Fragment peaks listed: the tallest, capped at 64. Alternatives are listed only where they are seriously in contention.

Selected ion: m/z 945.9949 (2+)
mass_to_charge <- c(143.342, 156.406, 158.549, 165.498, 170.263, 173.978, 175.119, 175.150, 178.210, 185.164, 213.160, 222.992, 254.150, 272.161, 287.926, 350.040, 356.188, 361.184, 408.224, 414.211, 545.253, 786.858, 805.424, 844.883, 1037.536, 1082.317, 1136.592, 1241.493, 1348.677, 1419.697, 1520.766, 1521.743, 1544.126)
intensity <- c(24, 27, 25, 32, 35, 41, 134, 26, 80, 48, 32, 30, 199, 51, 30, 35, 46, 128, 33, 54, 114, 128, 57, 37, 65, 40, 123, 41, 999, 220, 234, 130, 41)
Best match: LSAVTAPDVYAITLDGER - 90%
Chemical formula: C83H135N21O29
Calculated mass: 1889.9735 Da
Mass error: +0.9 ppm
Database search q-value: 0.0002
Precursor neutral mass: 1889.975 Da
Peak labels: 175.119 y1; 254.150 b3-H2O; 272.161 b3; 361.184 y3; 1037.536 y9; 1136.592 y10; 1348.677 y12; 1419.697 y13; 1520.766 y14

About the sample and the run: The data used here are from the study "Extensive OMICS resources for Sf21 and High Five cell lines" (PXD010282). Species in the dataset: Spodoptera frugiperda and Trichoplusia ni. Peptides were generated by digestion with trypsin. Fragment peaks have been charge-reduced to 1+ wherever their charge could be determined.